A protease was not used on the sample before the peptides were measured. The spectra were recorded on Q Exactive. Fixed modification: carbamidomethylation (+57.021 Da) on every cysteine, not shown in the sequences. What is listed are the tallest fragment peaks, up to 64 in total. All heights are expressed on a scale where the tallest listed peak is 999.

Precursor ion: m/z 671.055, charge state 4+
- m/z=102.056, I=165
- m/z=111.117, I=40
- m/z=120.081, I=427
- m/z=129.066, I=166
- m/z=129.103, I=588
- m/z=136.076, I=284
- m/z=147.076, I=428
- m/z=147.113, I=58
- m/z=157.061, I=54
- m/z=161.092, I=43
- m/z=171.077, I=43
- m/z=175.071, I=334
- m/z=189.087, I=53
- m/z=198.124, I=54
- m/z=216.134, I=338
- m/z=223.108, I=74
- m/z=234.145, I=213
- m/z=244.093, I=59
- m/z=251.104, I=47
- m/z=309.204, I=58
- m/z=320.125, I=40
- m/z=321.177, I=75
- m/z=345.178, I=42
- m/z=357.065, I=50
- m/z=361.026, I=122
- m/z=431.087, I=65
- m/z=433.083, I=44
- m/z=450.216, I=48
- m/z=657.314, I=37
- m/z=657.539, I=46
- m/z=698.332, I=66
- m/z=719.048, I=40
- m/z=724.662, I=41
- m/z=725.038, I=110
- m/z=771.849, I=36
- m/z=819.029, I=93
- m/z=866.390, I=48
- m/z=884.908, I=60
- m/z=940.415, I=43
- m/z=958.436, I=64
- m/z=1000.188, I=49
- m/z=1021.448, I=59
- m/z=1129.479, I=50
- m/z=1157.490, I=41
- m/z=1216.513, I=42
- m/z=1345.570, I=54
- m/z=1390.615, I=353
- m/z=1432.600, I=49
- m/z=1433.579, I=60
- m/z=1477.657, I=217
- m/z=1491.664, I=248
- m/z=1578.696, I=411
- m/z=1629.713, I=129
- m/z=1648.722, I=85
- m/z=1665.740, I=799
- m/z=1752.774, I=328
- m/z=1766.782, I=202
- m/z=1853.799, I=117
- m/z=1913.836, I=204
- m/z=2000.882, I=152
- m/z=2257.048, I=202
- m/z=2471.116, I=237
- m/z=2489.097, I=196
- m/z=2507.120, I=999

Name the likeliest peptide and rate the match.
SSSYSKQFTSSTSYNRGDSTFESK
How sure: probable
Alternative assignments: none found

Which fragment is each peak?
  102.056 imm. E
  120.081 imm. F
  129.103 y1-H2O
  136.076 imm. Y
  147.076 a2
  147.113 y1
  157.061 b2-H2O
  161.092 internal TS-CO
  171.077 internal TS-H2O
  175.071 b2
  189.087 internal TS
  216.134 y2-H2O
  223.108 internal SY-CO
  234.145 y2
  244.093 b3-H2O
  251.104 internal SY
  345.178 y3-H2O
  698.332 y6
  724.662 b20³⁺
  1021.448 y18²⁺
  1390.615 y12
  1491.664 y13
  1578.696 y14
  1648.722 y15-NH3
  1665.740 y15
  1766.782 y16
  1913.836 y17
  2257.048 y20
  2489.097 y22-H2O
  2507.120 y22

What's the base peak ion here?
m/z 2507.120: y22, the last 22 residues (SYSKQFTSSTSYNRGDSTFESK), charge 1+.

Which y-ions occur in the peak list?
y1, y2, y6, y12, y13, y14, y15, y16, y17, y18, y20 and y22.

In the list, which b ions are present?
b2 and b20.

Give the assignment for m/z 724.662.
The peak at m/z 724.662 is b20³⁺: the first 20 residues (SSSYSKQFTSSTSYNRGDST), charge 3+.